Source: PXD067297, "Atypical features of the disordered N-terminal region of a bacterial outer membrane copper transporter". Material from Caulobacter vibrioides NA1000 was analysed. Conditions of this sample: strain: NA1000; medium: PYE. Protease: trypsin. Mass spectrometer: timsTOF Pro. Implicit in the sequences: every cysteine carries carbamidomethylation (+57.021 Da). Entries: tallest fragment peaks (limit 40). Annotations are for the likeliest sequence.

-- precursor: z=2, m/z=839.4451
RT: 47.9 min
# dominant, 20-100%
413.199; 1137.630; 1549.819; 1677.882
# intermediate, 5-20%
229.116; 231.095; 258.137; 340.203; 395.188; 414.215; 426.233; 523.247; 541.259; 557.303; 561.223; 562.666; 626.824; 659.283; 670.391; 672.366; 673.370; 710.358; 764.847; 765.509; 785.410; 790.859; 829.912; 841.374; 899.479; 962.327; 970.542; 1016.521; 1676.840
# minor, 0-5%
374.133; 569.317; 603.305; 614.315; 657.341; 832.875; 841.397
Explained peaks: 557.303 is y5, 670.391 is y6, 785.410 is y7, 1137.630 is y11, 569.317 is y11^2, 626.824 is y12^2, 1549.819 is y15, 426.233 is b5, 541.259 is b6, 523.247 is b6-18, 1677.882 is p, 229.116 is LD internal
Likeliest peptide: GAPLSDPAALDLPGLDR
How sure: highly likely, 90%
Modifications: none
Calculated monoisotopic mass: 1676.8733 Da
Bond coverage: 6 of 16
Protein: 2-polyprenylphenol 6-hydroxylase accessory protein UbiB (ubiB, A0A0H3CCL8)
Position in protein: 248-264
Measured neutral mass: 1676.876 Da
Cleavage: one end was not made by the enzyme